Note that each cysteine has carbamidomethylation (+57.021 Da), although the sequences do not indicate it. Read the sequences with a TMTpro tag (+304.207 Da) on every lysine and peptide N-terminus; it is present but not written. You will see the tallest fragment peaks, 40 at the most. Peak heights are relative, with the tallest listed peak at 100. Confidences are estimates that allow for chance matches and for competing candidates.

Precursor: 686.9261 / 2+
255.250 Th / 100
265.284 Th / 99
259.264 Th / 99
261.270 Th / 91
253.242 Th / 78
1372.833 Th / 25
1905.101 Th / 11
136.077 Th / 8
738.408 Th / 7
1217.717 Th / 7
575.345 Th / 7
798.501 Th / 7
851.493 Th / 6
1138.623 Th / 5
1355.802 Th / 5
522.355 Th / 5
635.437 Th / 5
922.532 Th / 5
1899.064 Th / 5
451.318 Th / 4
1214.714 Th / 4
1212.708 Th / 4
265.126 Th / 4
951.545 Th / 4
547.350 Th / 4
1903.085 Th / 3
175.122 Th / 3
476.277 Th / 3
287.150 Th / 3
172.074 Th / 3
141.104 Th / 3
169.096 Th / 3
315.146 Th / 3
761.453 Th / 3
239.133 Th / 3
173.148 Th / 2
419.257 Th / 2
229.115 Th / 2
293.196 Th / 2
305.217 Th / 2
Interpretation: NGVYLAK
Estimated probability: 90%
Calculated monoisotopic mass: 1371.8371 Da | Precursor mass error: +0.4 ppm | Share of listed intensity explained: 14% | Bonds covered: 6 of 6 | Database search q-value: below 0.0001 | Observed mass: 1371.838 Da
Annotated peaks: [(136.077, "immonium Y"), (419.257, "b1"), (451.318, "y1"), (476.277, "b2"), (522.355, "y2"), (547.350, "a3"), (575.345, "b3"), (635.437, "y3"), (738.408, "b4"), (798.501, "y4"), (851.493, "b5"), (922.532, "b6"), (1372.833, "prec")]

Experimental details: Biological source: Cricetulus griseus. Sample details: run type: fraction series; strain: CHO-K1 GS; material: cells; extract: tryptic peptides, high pH reversed-phase fraction; fraction: fraction 3. Proteolysis was carried out with trypsin. Acquisition was done on timsTOF Pro.